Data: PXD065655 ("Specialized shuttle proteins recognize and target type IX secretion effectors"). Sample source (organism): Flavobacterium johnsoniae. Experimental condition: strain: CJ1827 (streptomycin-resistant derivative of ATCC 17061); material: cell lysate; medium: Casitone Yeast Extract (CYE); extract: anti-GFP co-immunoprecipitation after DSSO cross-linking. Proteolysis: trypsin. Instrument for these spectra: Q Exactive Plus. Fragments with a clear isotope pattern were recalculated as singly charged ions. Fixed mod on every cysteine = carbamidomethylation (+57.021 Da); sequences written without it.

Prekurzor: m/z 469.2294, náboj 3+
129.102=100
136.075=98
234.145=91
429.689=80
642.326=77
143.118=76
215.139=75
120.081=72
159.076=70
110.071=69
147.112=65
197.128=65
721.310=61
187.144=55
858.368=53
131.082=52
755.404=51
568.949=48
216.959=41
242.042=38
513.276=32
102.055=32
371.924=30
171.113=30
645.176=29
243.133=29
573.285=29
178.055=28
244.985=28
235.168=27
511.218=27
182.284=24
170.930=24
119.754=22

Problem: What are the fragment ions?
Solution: 147.11 is y1, 234.15 is y2, 721.31 is y6, 858.37 is y7, 429.69 is y7^2, 511.22 is y8^2, 159.08 is b2, 129.10 is y1-18, 131.08 is a2, 102.06 is imm. E, 110.07 is imm. H, 136.08 is imm. Y

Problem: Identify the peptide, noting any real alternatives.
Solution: TGLLYHGWDESK [firm, 99%]

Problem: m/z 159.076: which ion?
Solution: The ion at m/z 159.076 is b2, corresponding to the first 2 residues (TG), charge 1+.

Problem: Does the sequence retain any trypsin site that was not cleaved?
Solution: Missed cleavages: none.